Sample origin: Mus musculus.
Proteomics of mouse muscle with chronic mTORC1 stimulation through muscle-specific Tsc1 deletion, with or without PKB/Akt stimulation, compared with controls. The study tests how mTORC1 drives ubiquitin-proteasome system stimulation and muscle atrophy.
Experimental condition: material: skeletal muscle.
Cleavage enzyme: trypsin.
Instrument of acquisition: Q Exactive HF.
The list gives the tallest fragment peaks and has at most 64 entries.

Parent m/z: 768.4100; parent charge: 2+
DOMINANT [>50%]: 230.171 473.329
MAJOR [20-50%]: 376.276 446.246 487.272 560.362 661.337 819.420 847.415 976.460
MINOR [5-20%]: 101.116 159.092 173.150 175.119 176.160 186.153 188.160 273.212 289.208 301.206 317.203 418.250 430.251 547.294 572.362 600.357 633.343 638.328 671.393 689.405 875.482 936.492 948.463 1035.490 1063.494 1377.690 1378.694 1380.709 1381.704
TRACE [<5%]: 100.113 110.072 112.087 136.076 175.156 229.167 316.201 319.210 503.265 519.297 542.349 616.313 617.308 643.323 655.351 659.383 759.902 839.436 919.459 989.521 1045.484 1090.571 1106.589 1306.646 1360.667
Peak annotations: {"imm W": 159.092, "intact tag": 230.171, "a1": 289.208, "b1": 317.203, "y1": 376.276, "a2": 418.250, "b2": 446.246, "y2": 473.329, "a3": 519.297, "y3-H2O": 542.349, "b3": 547.294, "y3": 560.362, "a4": 633.343, "b4-H2O": 643.323, "b4": 661.337, "y4-H2O": 671.393, "y4": 689.405, "precursor-NH3^2": 759.902, "a5": 819.420, "b5": 847.415, "y5": 875.482, "a6": 948.463, "b6": 976.460, "y6": 989.521, "a7": 1035.490, "b7-H2O": 1045.484, "b7": 1063.494, "y7": 1090.571}
Match: (+229.16)-SETNWESPK(+229.16) 99%
Error: +1.4 ppm | Intensity explained: 68% | Protein match: Protein LYRIC (Mtdh, Q80WJ7) | Location: 559-567 | Precursor neutral mass: 1534.805 Da | Residues whose order the peaks leave open: none
Another precursor seems to contribute: (+229.16)-AEGIPPSPPGAGTR (2+), giving y1 175.119, b2 430.251, b3 487.272, b4 600.357, y7 655.351, y9 839.436, y10 936.492